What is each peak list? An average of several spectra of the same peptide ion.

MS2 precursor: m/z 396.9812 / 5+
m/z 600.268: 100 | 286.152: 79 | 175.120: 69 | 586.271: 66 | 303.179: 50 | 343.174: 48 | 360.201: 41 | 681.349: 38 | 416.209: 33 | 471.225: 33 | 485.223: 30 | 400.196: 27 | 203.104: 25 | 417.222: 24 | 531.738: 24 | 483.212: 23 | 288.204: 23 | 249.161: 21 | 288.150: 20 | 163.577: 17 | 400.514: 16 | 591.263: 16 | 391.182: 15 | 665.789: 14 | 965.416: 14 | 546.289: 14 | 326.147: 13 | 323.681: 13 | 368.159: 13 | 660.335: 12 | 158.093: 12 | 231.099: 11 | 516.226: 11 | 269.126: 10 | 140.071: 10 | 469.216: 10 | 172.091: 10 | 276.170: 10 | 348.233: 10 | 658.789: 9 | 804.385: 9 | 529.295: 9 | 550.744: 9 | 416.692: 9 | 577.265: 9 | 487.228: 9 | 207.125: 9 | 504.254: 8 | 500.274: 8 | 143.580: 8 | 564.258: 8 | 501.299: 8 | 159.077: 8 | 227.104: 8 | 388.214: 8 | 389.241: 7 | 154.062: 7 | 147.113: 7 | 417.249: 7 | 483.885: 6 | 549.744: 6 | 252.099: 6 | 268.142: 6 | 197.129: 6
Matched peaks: 175.120: y1 +R, 303.179: y2 +Q, 360.201: y3 +G, 417.222: y4 +G, 504.254: y5 +S, 231.099: b2 +TE, 368.159: b3 +H, 965.416: b7, 483.212: b7^2, 531.738: b8^2 +P, 600.268: b9^2 +H, 400.514: b9^3, 665.789: b10^2 +M, 158.093: y1-NH3, 286.152: y2-NH3, 143.580: y2-NH3^2, 343.174: y3-NH3, 172.091: y3-NH3^2, 400.196: y4-NH3, 487.228: y5-NH3, 591.263: b9-H2O^2, 203.104: a2
Rank 1: TEHYDRYPHMFSGGQR (high, 99%)
PTMs: none
Elemental formula: C86H121N27O26S
Calculated monoisotopic mass: 1979.8697 Da
Matched intensity: 53%
Protein: Dipeptide transport ATP-binding protein DppF (dppF, P37313)
Organism: Escherichia coli

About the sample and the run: The sample was prepared from Escherichia coli. Fragmentation by HCD.